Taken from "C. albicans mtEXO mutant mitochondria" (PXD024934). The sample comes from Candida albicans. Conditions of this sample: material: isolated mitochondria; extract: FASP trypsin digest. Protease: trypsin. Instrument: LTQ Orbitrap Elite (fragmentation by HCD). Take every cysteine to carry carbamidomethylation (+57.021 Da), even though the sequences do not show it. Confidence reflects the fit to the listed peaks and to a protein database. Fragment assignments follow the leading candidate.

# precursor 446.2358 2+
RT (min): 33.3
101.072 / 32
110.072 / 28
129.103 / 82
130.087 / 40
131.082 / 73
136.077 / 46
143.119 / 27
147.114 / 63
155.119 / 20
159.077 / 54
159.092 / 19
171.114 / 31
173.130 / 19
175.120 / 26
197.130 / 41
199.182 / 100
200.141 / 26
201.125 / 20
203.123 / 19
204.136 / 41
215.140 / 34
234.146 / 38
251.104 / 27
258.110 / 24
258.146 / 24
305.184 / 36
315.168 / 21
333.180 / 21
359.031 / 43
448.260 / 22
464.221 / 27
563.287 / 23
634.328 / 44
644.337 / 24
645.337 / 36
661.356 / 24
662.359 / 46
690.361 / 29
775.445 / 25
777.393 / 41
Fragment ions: 129.103 is y1-18 | 131.082 is a2 | 147.114 is y1 | 159.077 is b2 | 634.328 is y6 | 204.136 is y2 | 130.087 is y1-17 | 464.221 is y4 | 258.146 is b3 | 563.287 is y5 | 315.168 is y3-18 | 333.180 is y3
Hits:
- SAVAVMEGK | near certain
Modified residues: none | Precursor error: +4.4 ppm | Matched intensity: 36% | Bond coverage: 7 of 8 | Protein match: Heat shock protein SSC1, mitochondrial (SSC1, P83784) | Position in protein: 43-51 | Species: Candida albicans | Order not shown by the fragments: S1-A2